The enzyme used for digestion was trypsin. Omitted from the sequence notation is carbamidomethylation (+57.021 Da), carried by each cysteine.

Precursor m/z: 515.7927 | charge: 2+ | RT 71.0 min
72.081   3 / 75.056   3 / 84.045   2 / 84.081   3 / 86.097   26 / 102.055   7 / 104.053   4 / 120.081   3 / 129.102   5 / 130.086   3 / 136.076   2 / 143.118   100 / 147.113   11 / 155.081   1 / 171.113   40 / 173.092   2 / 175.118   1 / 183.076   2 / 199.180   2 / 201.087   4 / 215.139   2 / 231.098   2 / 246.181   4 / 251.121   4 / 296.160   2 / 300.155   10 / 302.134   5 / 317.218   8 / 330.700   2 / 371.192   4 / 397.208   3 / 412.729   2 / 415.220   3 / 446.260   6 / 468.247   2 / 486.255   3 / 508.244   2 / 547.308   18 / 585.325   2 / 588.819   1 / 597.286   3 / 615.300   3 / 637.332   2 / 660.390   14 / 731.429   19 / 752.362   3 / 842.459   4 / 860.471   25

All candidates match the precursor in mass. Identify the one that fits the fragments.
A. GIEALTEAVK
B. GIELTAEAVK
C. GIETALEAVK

Answer: A (GIEALTEAVK).

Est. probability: 0.99
Peak identities: imm. V at 72.08, imm. E-H2O at 84.05, imm. K-NH3 at 84.08, imm. L/I at 86.10, imm. E at 102.06, y1-H2O at 129.10, y1-NH3 at 130.09, a2 at 143.12, y1 at 147.11, b2 at 171.11, int. EA-CO at 173.09, int. EA-H2O at 183.08, int. EA at 201.09, int. LT at 215.14, int. TE at 231.10, y2 at 246.18, b3 at 300.16, int. TEA at 302.13, y3 at 317.22, y6^2 at 330.70, b4 at 371.19, int. EALT at 415.22, y4 at 446.26, y5 at 547.31, b6 at 585.33, y6 at 660.39, y7 at 731.43, y8-H2O at 842.46, y8 at 860.47